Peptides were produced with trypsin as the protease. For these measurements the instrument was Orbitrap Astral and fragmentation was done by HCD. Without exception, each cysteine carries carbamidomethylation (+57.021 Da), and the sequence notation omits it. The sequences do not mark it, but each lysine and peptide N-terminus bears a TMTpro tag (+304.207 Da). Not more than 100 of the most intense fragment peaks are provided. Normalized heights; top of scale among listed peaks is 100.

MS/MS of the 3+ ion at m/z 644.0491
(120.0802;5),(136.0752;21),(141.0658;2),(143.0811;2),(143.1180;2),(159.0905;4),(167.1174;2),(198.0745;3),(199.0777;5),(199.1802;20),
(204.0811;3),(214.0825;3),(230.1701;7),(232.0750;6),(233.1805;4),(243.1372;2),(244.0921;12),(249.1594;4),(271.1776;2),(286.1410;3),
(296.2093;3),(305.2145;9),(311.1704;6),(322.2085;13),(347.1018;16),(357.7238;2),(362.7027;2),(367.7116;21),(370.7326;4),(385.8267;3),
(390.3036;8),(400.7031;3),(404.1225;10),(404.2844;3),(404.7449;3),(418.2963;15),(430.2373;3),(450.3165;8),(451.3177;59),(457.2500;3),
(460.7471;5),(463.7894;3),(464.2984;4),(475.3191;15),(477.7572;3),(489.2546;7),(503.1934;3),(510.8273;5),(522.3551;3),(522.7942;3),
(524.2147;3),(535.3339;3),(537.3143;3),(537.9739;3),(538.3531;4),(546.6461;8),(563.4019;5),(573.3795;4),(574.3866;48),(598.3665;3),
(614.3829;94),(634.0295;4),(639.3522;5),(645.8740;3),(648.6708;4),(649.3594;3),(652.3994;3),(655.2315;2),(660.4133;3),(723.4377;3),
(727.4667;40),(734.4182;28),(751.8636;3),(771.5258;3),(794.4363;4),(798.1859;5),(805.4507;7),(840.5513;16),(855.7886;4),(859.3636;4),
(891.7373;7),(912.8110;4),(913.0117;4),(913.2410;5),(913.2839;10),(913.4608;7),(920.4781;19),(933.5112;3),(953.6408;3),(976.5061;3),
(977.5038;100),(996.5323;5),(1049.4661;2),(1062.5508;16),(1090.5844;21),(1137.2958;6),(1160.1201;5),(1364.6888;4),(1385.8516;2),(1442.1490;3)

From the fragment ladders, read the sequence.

Precursor m/z 644.0491 at 3+ works out to 1929.125 Da neutral mass.

y series (read from the C-terminus; start 19.018, water plus a proton):
y1 451.3177: +432.2999 = K(+304.21)
y2 614.3829: +163.0652 = Y
y3 727.4667: +113.0838 = L/I
y4 840.5513: +113.0846 = L/I
y5 953.6408: +113.0895 = L/I
MH+ exceeds the last y ion by 976.49, corresponding to a gap that this step does not resolve

For the b series, read from the N-terminus and start from a proton (1.007):
b1 418.2963: +417.2890 = L/I with the terminal +304.21
b2 475.3191: +57.0228 = G
b3 574.3866: +99.0675 = V
b4 734.4182: +160.0316 = C(+57.02)
b5 805.4507: +71.0325 = A
b6 920.4781: +115.0274 = possibly D
b7 977.5038: +57.0257 = G
b8 1090.5844: +113.0806 = L/I

So far the sequence reads LGVCA[115.0274]GLLLYK, with masses in place of the unread parts. Read L as L or I.

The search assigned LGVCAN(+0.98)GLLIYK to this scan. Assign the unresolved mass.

N(+0.98) accounts for the 115.0274 gap (calc. 115.027).
Calculated mass 1929.125 Da; observed 1929.125 Da.

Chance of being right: 99%
Fragment assignments:
977.5038,b7
614.3829,y2
451.3177,y1
574.3866,b3
727.4667,y3
734.4182,b4
1090.5844,b8
136.0752,imm(Y)
920.4781,b6
840.5513,y4
347.1018,internal CAN(+0.98)
418.2963,b1
475.3191,b2
244.0921,internal AN(+0.98)G
404.1225,internal CAN(+0.98)G
305.2145,whole tag
390.3036,a1
805.4507,b5
232.0750,internal CA
953.6408,y5
204.0811,internal CA-CO
286.1410,internal N(+0.98)GL